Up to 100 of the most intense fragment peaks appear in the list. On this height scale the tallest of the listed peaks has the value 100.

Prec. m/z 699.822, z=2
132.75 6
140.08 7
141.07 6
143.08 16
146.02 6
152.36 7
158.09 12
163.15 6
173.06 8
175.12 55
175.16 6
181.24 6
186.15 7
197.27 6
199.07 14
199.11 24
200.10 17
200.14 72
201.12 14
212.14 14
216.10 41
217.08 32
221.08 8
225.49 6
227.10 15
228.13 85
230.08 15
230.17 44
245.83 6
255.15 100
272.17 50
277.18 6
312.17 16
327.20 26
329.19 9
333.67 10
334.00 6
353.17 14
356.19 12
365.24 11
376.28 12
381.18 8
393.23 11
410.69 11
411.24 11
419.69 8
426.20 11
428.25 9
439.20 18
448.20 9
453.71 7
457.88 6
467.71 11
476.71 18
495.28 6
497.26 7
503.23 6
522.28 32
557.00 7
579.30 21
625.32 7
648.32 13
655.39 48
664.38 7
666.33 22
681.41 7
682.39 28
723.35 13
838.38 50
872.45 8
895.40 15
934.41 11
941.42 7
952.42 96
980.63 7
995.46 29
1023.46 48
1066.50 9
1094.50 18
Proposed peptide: [TMT6plex]-YEGSGDGGAAAQS 99%
PTMs: a TMT 6/10/11-plex tag on the N-terminus; Formula: C54[13C]4H88N15[15N]O24; Monoisotopic mass: 1397.6262 Da; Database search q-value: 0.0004; Organism: Mus musculus; Observed mass: 1397.629 Da; Cleavage: one end was not made by the enzyme
Ion assignments: {"b1": 393.23, "b2": 522.28, "b3": 579.30, "b4": 666.33, "b5": 723.35, "b6": 838.38, "b7": 895.40, "b8": 952.42, "b9": 1023.46, "b10": 1094.50, "y2-18": 216.10, "y2-17": 217.08, "b4-18": 648.32, "b8-18": 934.41, "a1": 365.24, "a9": 995.46, "a10": 1066.50, "internal-GAA": 200.10, "internal-GDG": 230.08, "cleaved tag": 230.17}

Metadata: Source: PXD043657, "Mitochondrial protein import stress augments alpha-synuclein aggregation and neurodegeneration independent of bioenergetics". The sample is from Mus musculus. Sample conditions: material: spinal cord, Triton X-100 insoluble fraction; extract: 0.5% Triton X-100 insoluble fraction. For digestion, trypsin was used. The spectra were recorded on Orbitrap Fusion Lumos.